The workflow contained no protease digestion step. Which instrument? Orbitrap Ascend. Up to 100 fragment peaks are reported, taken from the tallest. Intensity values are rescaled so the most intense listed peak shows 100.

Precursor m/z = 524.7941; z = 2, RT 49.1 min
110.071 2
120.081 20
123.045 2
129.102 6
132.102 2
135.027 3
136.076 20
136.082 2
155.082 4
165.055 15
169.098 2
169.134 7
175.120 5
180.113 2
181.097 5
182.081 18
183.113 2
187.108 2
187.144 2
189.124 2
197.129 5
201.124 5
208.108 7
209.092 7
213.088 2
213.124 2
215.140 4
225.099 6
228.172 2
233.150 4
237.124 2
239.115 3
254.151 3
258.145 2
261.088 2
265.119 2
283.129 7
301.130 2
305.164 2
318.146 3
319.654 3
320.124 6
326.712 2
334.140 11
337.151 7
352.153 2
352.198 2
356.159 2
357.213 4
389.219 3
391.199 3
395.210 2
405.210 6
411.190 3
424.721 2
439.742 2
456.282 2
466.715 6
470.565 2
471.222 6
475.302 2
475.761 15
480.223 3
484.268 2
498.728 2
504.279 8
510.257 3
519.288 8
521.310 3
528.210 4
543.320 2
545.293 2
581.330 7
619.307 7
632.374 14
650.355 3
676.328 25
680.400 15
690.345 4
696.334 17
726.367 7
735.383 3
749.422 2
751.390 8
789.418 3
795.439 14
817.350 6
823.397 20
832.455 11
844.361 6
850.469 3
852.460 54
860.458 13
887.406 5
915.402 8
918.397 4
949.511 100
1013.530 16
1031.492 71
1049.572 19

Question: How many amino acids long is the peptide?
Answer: The peptide has 10 residues.

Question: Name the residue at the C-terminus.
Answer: Alanine (A).

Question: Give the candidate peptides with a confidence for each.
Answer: VPGYISRSVA, confident, 99%

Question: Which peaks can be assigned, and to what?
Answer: 949.511 -> y9, 852.460 -> y8, 136.076 -> Y immonium, 632.374 -> y6, 795.439 -> y7, 860.458 -> b8, 519.288 -> y5, 169.134 -> a2, 197.129 -> b2, 318.146 -> int(PGY), 389.219 -> y7-H2O 2+, 254.151 -> b3, 189.124 -> y2, 258.145 -> y3-H2O

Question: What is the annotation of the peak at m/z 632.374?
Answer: The peak at m/z 632.374 belongs to y6, i.e. the last 6 residues (ISRSVA), charge 1+.

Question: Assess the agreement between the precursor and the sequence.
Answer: Calculation gives m/z 524.7929, hence an error of +2.2 ppm.

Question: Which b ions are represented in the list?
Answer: b2, b3 and b8.